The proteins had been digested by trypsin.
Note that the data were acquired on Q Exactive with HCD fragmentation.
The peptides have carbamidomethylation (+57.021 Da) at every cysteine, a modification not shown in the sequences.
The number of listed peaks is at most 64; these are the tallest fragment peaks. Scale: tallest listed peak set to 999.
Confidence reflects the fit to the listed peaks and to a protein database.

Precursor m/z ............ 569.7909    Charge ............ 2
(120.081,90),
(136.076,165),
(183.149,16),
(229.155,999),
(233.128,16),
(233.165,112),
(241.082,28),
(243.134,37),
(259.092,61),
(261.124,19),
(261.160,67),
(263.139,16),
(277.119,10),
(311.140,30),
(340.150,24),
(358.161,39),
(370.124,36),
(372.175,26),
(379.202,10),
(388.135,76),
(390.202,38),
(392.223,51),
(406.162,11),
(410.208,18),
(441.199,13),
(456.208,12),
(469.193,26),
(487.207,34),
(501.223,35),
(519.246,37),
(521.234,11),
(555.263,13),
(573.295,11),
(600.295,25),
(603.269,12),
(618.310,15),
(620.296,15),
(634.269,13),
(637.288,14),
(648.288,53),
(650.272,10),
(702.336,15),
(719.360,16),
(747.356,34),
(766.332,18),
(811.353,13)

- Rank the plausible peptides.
  FLEEEVYPL
Assignment confidence: near certain, 99%

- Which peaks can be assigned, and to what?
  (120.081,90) [F immonium],
(136.076,165) [Y immonium],
(183.149,16) [unassigned],
(229.155,999) [y2],
(233.128,16) [internal YP-CO],
(233.165,112) [a2],
(241.082,28) [internal EE-H2O],
(243.134,37) [internal LE],
(259.092,61) [internal EE],
(261.124,19) [internal YP],
(261.160,67) [b2],
(263.139,16) [internal VY],
(277.119,10) [unassigned],
(311.140,30) [unassigned],
(340.150,24) [internal EEV-H2O],
(358.161,39) [internal EEV],
(370.124,36) [internal EEE-H2O],
(372.175,26) [internal LEE],
(379.202,10) [unassigned],
(388.135,76) [internal EEE],
(390.202,38) [b3],
(392.223,51) [unassigned],
(406.162,11) [unassigned],
(410.208,18) [unassigned],
(441.199,13) [unassigned],
(456.208,12) [unassigned],
(469.193,26) [unassigned],
(487.207,34) [internal EEEV],
(501.223,35) [internal LEEE],
(519.246,37) [b4],
(521.234,11) [unassigned],
(555.263,13) [unassigned],
(573.295,11) [unassigned],
(600.295,25) [unassigned],
(603.269,12) [unassigned],
(618.310,15) [unassigned],
(620.296,15) [a5],
(634.269,13) [unassigned],
(637.288,14) [unassigned],
(648.288,53) [b5],
(650.272,10) [unassigned],
(702.336,15) [unassigned],
(719.360,16) [a6],
(747.356,34) [b6],
(766.332,18) [unassigned],
(811.353,13) [unassigned]

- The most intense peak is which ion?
  The peak at m/z 229.155 belongs to y2, i.e. the last 2 residues (PL), charge 1+.